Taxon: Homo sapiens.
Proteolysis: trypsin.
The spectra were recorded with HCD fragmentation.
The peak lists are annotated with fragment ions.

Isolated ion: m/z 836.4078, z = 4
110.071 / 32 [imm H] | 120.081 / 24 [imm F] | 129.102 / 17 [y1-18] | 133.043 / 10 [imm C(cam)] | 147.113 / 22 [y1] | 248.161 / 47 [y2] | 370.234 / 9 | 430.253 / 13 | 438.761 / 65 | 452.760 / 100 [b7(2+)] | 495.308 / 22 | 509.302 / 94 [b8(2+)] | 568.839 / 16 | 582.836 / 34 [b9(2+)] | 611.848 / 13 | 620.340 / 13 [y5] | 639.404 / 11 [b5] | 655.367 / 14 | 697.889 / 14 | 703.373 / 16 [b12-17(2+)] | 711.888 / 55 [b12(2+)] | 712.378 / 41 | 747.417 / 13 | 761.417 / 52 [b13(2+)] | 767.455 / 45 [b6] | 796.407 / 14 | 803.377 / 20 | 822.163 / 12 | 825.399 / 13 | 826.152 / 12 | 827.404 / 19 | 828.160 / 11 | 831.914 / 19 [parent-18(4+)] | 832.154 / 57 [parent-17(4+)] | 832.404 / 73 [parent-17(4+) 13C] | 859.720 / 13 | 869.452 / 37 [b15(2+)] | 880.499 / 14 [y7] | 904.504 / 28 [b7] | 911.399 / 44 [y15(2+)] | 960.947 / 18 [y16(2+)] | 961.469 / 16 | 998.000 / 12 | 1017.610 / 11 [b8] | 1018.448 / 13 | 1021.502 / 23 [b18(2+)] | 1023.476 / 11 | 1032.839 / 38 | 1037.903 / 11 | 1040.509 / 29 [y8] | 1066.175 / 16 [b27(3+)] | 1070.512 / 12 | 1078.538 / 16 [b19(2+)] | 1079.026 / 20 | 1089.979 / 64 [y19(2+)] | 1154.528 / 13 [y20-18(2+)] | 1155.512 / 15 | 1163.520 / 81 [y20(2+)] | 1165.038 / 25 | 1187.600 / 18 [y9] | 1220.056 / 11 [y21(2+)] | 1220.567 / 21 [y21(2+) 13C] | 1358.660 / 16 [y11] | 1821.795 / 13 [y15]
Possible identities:
1) ILRQQQHLFGSNVTDC[Carbamidomethyl]SGNFC[Carbamidomethyl]LFRSETK | 99%
Modified residues: carbamidomethylation on C16 and carbamidomethylation on C21 | Monoisotopic mass: 3341.6034 Da | Error: -0.4 ppm | Intensity explained: 70% | From protein: Serotransferrin (TF, P02787) | Taxon: Homo sapiens | Observed mass: 3341.602 Da | Order not fixed by the main ion series: I1-Q5, G10-N12, T14-D15, C16-S17, L22-F23, R24-E26